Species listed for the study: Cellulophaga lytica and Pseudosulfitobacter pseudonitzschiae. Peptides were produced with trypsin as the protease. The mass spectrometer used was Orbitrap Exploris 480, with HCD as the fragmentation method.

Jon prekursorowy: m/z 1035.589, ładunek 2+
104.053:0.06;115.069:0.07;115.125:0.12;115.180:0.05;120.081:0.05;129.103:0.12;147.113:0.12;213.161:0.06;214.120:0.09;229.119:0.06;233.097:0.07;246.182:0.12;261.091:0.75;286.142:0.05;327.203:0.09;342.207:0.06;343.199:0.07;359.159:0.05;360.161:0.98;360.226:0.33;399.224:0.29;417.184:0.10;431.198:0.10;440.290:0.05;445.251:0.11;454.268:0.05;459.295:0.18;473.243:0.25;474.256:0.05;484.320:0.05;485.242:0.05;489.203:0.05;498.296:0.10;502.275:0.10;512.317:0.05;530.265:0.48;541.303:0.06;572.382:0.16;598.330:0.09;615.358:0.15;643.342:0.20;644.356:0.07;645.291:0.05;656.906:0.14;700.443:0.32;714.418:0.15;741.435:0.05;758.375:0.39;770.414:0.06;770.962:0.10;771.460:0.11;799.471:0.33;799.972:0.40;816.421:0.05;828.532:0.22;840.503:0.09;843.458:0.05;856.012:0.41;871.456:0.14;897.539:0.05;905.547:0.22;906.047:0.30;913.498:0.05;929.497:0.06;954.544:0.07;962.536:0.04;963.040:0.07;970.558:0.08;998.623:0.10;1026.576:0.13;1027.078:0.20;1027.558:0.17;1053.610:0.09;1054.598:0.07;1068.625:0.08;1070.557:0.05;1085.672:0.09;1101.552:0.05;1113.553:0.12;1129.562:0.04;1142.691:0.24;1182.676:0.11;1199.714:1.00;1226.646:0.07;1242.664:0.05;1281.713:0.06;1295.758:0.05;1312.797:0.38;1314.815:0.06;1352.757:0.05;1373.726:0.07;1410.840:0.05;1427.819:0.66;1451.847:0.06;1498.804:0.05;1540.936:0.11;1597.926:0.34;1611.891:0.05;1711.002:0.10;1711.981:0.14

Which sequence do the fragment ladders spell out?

The precursor, m/z 1035.589 with charge state 2+, has neutral mass 2069.163 Da.

y ions read from the C-terminal end; the starting point is water plus a proton (19.018):
y1 147.113: +128.095 = K
y2 246.182: +99.069 = V
y3 360.226: +114.044 = N
y4 459.295: +99.069 = V
y5 572.382: +113.087 = L/I
y? 700.443: +128.061 = a gap (could be Q, or A + G, in either order)
y? 828.532: +128.089 = K
y? 998.623: +170.091 = a gap (could be A + V, or G + L/I, in either order)
y? 1085.672: +87.049 = S
y? 1142.691: +57.019 = G
y? 1199.714: +57.023 = G
y? 1312.797: +113.083 = L/I
y? 1427.819: +115.022 = D
y? 1597.926: +170.107 = a gap (could be A + V, or G + L/I, in either order)
y? 1711.002: +113.076 = L/I
Intact peptide (MH+) less the final y ion: 359.17 = a gap (residues unknown)

In the b series, reading runs from the N-terminus and begins at a proton (1.007):
b2 261.091: +260.084 = a gap (could be E + M, in either order)
b3 360.161: +99.070 = V
b4 473.243: +113.082 = L/I
b5 530.265: +57.022 = G
b6 643.342: +113.077 = L/I
b7 758.375: +115.033 = D
b8 871.456: +113.081 = L/I
b? 1129.562: +258.106 = a gap (residues unknown)
b? 1242.664: +113.102 = L/I
b? 1498.804: +256.140 = a gap (could be K + Q, in either order)
b? 1611.891: +113.087 = L/I

The complement of y 998.623 lies 57.01 from b 1129.562: G

These singly charged ions give only part of the sequence: [260.084 Da]VLGLDLGGSGLK[128.061 Da]LVNVK. I and L are not distinguished.

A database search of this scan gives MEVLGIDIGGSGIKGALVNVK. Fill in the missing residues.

ME weighs 260.083, for the gap of 260.084.
GA weighs 128.059, for the gap of 128.061.
Whole peptide: calculated 2069.155 Da, measured 2069.163.

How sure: very high, 99%
Peaks accounted for:
  104.053 Imm-M
  129.103 y1-H2O
  147.113 y1
  213.161 int. VL
  214.120 int. VN
  229.119 int. EV
  233.097 a2
  246.182 y2
  261.091 b2
  286.142 int. GID
  327.203 int. LVN
  343.199 y3-NH3
  360.161 b3
  360.226 y3
  399.224 int. EVLG
  445.251 a4
  459.295 y4
  473.243 b4
  502.275 a5
  530.265 b5
  572.382 y5
  615.358 a6
  643.342 b6
  656.906 y14++
  700.443 y7
  714.418 y15++
  758.375 b7
  770.962 y16++
  771.460 y16++ isotope
  799.471 y17++
  799.972 y17++ isotope
  828.532 y8
  856.012 y18++
  871.456 b8
  905.547 y19++
  906.047 y19++ isotope
  962.536 b20++
  963.040 b20++ isotope
  998.623 y10
  1026.576 parent-H2O++
  1027.078 parent-NH3++
  1085.672 y11
  1129.562 b12
  1142.691 y12
  1182.676 y13-NH3
  1199.714 y13
  1242.664 b13
  1295.758 y14-NH3
  1312.797 y14
  1427.819 y15
  1498.804 b16
  1540.936 y16
  1597.926 y17
  1611.891 b17
  1711.002 y18